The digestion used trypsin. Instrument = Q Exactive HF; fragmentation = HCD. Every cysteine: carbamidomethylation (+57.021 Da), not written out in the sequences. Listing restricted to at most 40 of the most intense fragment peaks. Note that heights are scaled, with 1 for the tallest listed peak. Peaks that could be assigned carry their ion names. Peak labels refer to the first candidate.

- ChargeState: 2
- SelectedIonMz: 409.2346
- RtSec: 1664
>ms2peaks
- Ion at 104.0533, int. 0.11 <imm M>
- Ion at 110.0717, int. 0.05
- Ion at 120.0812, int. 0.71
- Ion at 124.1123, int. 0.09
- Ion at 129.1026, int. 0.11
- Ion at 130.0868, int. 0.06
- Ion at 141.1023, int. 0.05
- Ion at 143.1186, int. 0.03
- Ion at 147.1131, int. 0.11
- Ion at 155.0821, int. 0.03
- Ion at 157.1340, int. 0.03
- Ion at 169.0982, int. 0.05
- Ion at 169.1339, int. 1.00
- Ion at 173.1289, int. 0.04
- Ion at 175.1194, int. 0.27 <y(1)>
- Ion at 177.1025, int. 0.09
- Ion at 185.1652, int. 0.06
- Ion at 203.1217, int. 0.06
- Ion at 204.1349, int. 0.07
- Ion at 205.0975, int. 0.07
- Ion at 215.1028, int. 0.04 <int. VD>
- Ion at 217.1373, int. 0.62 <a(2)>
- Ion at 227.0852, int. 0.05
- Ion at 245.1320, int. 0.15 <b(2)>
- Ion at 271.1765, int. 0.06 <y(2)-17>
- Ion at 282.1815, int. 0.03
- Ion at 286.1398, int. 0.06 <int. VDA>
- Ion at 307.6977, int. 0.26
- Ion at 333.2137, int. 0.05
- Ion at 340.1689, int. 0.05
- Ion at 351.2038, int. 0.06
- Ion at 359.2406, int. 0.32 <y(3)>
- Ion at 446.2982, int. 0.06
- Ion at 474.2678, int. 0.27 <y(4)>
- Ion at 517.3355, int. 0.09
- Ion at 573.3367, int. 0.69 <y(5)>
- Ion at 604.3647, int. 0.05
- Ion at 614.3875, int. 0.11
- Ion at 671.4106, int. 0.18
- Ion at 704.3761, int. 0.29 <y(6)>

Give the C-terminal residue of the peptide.
Arginine (R).

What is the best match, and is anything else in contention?
LMVDAIR
Chance of being right: 0.99